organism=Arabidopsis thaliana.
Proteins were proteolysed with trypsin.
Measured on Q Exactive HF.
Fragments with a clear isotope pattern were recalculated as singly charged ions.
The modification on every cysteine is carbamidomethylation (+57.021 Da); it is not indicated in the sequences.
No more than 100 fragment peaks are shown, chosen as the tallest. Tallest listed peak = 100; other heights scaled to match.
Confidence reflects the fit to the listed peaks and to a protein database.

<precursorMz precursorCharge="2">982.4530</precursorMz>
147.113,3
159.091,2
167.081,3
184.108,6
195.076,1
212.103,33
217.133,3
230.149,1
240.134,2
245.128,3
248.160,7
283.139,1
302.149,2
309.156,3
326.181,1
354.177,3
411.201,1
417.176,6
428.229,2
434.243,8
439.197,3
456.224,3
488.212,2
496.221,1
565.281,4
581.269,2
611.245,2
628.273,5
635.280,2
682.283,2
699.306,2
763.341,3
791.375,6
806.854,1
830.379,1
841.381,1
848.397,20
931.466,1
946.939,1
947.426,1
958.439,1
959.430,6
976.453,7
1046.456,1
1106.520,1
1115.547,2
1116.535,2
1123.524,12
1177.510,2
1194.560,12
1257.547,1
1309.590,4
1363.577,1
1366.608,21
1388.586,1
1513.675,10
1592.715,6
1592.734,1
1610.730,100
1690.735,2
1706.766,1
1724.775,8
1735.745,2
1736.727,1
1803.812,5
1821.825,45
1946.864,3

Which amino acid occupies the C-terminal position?
The residue is lysine (K).

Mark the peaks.
- y1, 147.113
- y2, 248.160
- y3, 434.243
- y4, 565.281
- y6, 791.375
- y7, 848.397
- y8, 976.453
- y9, 1123.524
- y10, 1194.560
- y11, 1309.590
- y12, 1366.608
- y13, 1513.675
- y14, 1610.730
- y15, 1724.775
- y16, 1821.825
- y17++, 946.939
- b3, 240.134
- b4, 354.177
- b9, 841.381
- y2-H2O, 230.149
- y7-H2O, 830.379
- y8-H2O, 958.439
- y8-NH3, 959.430
- y14-H2O, 1592.715
- y15-H2O, 1706.766
- y16-H2O, 1803.812
- b6-NH3, 581.269
- a4, 326.181
- internal PN-CO, 184.108
- internal PN, 212.103
- internal PF-CO, 217.133
- internal PF, 245.128
- internal APN, 283.139
- internal PFG, 302.149
- internal PNP, 309.156
- internal PFGD, 417.176
- internal PNPF, 456.224
- internal PFGDA, 488.212
- internal PNPFGD, 628.273
- internal PFGDAF, 635.280
- immonium W, 159.091

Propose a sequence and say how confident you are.
AAPNPFGDAFQGPEMWTK
Chance of being right: 0.99
Alternatives: nothing close